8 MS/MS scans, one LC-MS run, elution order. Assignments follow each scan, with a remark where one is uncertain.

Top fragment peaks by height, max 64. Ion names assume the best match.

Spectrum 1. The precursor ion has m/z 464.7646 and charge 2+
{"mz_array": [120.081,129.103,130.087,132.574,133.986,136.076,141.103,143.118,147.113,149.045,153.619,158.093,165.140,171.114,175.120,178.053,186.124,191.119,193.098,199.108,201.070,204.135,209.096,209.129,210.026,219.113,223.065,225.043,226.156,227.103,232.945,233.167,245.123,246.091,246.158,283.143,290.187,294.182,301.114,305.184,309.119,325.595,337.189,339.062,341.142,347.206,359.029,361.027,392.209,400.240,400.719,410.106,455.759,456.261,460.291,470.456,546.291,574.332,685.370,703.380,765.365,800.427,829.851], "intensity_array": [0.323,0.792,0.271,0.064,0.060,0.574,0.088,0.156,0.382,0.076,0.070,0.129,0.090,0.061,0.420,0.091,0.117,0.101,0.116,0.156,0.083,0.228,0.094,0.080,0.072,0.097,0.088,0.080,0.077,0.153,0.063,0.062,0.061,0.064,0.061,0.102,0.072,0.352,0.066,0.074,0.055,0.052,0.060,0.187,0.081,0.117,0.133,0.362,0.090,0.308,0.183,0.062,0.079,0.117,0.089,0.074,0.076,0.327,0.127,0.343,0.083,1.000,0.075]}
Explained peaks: y1 at 175.120, y2 at 246.158, y3 at 347.206, y4 at 460.291, y5 at 574.332, y6 at 703.380, y7 at 800.427, y7++ at 400.719, b2 at 226.156, y1-NH3 at 158.093, y6-H2O at 685.370, y7-NH3++ at 392.209, b2-NH3 at 209.129, b3-H2O at 337.189, prec-H2O++ at 455.759
Matches:
1) KPENITAR [confident]

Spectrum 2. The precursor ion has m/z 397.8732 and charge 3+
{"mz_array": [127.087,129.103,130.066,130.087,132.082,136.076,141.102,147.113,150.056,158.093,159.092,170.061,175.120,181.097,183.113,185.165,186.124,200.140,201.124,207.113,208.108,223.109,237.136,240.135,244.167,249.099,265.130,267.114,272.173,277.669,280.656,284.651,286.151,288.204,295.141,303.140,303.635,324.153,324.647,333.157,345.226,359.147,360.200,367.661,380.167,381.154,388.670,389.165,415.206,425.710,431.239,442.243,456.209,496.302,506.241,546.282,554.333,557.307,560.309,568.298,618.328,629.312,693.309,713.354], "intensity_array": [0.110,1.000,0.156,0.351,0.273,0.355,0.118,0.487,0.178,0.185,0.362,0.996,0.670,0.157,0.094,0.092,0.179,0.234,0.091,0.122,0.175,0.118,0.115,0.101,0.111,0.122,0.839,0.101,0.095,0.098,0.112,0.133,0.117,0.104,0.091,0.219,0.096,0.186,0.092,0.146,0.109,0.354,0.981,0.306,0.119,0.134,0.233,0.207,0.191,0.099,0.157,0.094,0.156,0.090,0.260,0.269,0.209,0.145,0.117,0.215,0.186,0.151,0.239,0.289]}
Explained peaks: y1 at 147.113, y5 at 618.328, y1-H2O at 129.103, y1-NH3 at 130.087, y5-CH4SO at 554.333, b2-H2O at 240.135, b4-NH3 at 456.209
Matches:
1) KETNTPM(ox)NIK [possible]

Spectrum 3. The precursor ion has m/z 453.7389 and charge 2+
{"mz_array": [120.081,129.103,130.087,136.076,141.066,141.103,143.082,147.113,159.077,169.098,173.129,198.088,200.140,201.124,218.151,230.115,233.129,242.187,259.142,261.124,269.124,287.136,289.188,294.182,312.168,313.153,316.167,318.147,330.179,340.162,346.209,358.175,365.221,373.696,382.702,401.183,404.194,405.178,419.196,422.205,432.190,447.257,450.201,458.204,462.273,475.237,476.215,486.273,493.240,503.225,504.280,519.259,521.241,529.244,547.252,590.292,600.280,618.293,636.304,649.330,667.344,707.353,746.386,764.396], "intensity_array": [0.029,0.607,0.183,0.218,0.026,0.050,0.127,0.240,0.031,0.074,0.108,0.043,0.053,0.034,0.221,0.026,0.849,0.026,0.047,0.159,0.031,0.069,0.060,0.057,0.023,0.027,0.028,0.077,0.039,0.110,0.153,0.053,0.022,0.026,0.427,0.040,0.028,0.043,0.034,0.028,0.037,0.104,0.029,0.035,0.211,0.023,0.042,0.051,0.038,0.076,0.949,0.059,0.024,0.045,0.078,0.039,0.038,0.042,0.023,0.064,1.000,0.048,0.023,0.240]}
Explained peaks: y1 at 147.113, y2 at 218.151, y3 at 289.188, y4 at 346.209, y5 at 447.257, y6 at 504.280, y7 at 667.344, y8 at 764.396, y8++ at 382.702, b2 at 143.082, b7 at 618.293, y1-H2O at 129.103, y1-NH3 at 130.087, y2-H2O at 200.140, y2-NH3 at 201.124, y6-H2O at 486.273, y7-H2O at 649.330, y8-H2O at 746.386, y8-H2O++ at 373.696, b7-H2O at 600.280, a7 at 590.292, GT-H2O internal at 141.066, AP-CO internal at 141.103, GT internal at 159.077, AP internal at 169.098, TGA internal at 230.115, PY-CO internal at 233.129, PY internal at 261.124, GTGA internal at 287.136, PYG internal at 318.147, PYGT internal at 419.196, PYGTG internal at 476.215, PYGTGA internal at 547.252, imm(Y) at 136.076
Matches:
1) AAPYGTGAAK [confident]

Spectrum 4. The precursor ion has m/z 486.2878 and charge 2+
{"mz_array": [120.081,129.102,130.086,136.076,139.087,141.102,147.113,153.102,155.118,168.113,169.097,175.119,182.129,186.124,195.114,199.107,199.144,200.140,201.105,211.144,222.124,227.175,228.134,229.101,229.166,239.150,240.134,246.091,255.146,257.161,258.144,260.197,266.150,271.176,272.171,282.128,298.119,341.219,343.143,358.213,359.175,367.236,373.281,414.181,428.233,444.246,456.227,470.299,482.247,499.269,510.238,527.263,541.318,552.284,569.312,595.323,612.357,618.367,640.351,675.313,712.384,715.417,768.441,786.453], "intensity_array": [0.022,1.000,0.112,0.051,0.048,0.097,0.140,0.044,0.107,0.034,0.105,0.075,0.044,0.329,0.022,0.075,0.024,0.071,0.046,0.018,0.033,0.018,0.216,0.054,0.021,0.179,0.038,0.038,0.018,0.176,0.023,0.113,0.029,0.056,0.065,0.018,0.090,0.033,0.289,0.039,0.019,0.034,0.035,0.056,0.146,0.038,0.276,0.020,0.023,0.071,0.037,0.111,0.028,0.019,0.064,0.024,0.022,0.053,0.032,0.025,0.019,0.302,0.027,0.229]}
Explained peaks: y1 at 147.113, y2 at 260.197, y3 at 373.281, y5 at 618.367, y6 at 715.417, y6++ at 358.213, y7 at 786.453, b2 at 186.124, b3 at 257.161, b7 at 712.384, y1-H2O at 129.102, y1-NH3 at 130.086, y4-NH3 at 470.299, b2-H2O at 168.113, b2-NH3 at 169.097, b3-H2O at 239.150, b3-NH3 at 240.134, a3 at 229.166, NII internal at 341.219, PMN internal at 343.143, MNI internal at 359.175, APMN internal at 414.181, KAPM internal at 428.233, PMNI internal at 456.227, PMNII internal at 569.312
Matches:
1) GKAPMNIIK [confident]

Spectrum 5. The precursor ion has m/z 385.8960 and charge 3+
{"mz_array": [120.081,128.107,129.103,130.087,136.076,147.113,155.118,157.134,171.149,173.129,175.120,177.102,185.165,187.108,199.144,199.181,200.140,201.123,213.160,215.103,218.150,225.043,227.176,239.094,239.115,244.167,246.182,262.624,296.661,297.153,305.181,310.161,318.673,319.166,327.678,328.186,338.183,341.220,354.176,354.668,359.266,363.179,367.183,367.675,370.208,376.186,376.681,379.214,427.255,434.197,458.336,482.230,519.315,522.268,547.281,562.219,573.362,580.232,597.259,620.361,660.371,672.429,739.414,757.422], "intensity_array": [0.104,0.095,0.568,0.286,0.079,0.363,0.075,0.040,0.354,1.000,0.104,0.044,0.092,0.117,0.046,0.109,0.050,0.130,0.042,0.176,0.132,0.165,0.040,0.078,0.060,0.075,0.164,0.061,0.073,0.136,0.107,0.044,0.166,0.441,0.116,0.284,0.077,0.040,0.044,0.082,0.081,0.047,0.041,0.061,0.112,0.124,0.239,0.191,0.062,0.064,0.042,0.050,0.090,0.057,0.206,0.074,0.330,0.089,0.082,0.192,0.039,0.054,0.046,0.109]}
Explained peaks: y1 at 147.113, y2 at 218.150, y3 at 305.181, y5 at 519.315, y6 at 620.361, y7 at 757.422, y7++ at 379.214, b2 at 199.144, y1-H2O at 129.103, y1-NH3 at 130.087, y2-H2O at 200.140, y2-NH3 at 201.123, y7-H2O at 739.414, y7-H2O++ at 370.208, a2 at 171.149, SIH internal at 338.183
Matches:
1) VVSIHTTISAK [confident]

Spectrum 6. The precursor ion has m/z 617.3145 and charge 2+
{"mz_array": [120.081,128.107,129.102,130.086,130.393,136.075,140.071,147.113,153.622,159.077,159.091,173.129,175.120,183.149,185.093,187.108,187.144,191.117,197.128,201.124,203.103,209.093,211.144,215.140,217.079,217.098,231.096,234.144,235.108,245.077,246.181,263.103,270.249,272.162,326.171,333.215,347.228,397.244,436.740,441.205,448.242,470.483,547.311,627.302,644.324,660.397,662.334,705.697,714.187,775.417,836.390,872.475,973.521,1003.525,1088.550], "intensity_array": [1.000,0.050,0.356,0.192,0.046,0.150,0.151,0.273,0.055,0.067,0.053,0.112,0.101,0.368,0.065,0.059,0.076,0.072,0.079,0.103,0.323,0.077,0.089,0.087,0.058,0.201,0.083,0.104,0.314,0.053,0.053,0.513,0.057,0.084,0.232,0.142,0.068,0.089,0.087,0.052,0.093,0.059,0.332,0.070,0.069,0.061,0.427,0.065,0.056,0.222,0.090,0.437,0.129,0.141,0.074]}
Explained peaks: y1 at 147.113, y2 at 234.144, y3 at 347.228, y5 at 547.311, y6 at 660.397, y9 at 1003.525, b2 at 231.096, y1-H2O at 129.102, y1-NH3 at 130.086, a2 at 203.103
Matches:
1) TEDDLLAELSK [confident]

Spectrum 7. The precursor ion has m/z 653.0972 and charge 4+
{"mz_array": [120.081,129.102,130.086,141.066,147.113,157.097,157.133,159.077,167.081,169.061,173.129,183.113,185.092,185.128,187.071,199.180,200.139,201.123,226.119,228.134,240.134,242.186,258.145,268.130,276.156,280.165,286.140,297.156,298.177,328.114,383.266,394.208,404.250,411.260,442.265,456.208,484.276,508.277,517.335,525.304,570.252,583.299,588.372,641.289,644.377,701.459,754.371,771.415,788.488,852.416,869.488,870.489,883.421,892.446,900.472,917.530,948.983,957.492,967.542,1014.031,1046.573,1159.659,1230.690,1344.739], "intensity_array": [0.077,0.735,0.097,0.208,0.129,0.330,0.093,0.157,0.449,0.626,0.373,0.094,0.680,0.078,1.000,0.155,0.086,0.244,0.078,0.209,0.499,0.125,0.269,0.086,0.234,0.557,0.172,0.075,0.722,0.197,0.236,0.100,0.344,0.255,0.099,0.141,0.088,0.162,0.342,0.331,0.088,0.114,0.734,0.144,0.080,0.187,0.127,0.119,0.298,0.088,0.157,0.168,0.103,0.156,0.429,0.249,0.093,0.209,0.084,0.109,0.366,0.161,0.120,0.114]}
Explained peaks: y1 at 147.113, y2 at 276.156, y3 at 404.250, y4 at 517.335, y5 at 588.372, y6 at 701.459, y7 at 788.488, y8 at 917.530, y9 at 1046.573, y10 at 1159.659, y11 at 1230.690, y12 at 1344.739, y16++ at 900.472, y17++ at 957.492, y18++ at 1014.031, b2 at 187.071, b3 at 286.140, y1-H2O at 129.102, y1-NH3 at 130.086, y17-NH3++ at 948.983, b2-H2O at 169.061, b3-H2O at 268.130, a2 at 159.077, a3 at 258.145, GV internal at 157.097, AL-CO internal at 157.133, PS-H2O internal at 167.081, SI-CO internal at 173.129, SI-H2O internal at 183.113, PS internal at 185.092, AL internal at 185.128, IN-CO internal at 200.139, SI internal at 201.123, IN internal at 228.134, LK internal at 242.186, PSI-H2O internal at 280.165, PSI internal at 298.177, PDD internal at 328.114, PSII internal at 411.260, ALKE internal at 442.265, PDDK internal at 456.208, PSIIN internal at 525.304, PDDKN internal at 570.252, PDDKNA internal at 641.289
Matches:
1) EGVPSIINPDDKNALEESIALKEK [confident]

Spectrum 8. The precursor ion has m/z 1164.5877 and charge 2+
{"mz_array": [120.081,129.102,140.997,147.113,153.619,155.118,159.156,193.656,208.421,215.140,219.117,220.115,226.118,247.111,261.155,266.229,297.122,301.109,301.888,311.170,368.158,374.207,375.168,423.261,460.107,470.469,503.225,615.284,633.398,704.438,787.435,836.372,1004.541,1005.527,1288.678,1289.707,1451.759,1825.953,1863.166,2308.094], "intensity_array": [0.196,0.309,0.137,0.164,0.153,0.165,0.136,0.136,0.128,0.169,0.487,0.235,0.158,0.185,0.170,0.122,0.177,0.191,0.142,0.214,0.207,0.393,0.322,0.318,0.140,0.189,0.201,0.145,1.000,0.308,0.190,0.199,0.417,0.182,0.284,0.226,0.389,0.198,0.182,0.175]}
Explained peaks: y1 at 147.113, y3 at 423.261, y5 at 633.398, y6 at 704.438, y9 at 1004.541, y12 at 1288.678, y13 at 1451.759, y17 at 1825.953, b2 at 247.111, b3 at 375.168, b4 at 503.225, y1-H2O at 129.102, b3-CH4SO at 311.170, a2 at 219.117, PLY internal at 374.207, imm(F) at 120.081
Matches:
1) M(ox)VQQGAFVYGNIGNEAPLYIK [confident]

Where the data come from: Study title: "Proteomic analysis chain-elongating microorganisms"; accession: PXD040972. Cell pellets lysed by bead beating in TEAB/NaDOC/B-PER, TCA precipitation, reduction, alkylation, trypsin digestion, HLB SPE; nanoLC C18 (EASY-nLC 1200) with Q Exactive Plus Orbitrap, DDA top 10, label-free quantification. Experimental condition: organism: Clostridium kluyveri-dominated enrichment culture; material: cell pellet; medium: mineral medium. The sample was digested using trypsin. Fragmented using HCD.